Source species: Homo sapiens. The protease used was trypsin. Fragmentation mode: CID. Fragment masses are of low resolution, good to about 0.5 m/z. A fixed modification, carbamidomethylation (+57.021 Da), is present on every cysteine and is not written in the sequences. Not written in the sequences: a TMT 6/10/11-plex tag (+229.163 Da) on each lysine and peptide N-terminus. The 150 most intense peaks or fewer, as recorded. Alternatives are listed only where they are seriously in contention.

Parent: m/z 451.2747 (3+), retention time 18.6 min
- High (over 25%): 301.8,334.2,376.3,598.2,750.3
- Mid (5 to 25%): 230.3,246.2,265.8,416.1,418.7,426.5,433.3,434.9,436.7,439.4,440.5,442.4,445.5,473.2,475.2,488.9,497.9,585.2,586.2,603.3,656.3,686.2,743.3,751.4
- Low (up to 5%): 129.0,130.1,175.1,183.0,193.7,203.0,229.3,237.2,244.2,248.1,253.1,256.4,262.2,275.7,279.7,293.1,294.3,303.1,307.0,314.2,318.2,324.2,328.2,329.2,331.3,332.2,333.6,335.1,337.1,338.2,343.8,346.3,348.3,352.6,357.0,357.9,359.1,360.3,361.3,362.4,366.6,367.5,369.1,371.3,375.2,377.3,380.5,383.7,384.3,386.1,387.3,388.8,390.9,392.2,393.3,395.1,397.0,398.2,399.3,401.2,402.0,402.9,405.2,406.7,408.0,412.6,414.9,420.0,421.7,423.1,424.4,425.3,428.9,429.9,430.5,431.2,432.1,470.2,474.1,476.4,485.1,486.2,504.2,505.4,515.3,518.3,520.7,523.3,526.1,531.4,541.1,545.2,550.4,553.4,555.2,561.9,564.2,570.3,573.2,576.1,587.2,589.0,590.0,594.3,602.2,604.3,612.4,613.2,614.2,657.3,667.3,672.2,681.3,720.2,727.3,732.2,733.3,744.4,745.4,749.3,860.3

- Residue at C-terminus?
  That is lysine (K).

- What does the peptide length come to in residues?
  Length: 7 residues.

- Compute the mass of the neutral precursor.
  1350.802 Da, obtained as 3 × (m/z − 1.00728).

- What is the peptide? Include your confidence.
  RTDFQVK (99%)

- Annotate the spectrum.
  301.8 -> b3 2+, 376.3 -> y1, 750.3 -> y4, 475.2 -> y2, 445.5 -> p-H2O 3+, 439.4 -> b5 2+, 433.3 -> y5 2+, 585.2 -> b3-NH3 or y3-H2O, 751.4 -> y4 isotope, 603.3 -> y3, 377.3 -> y1 isotope, 476.4 -> y2 isotope, 602.2 -> b3, 604.3 -> y3 isotope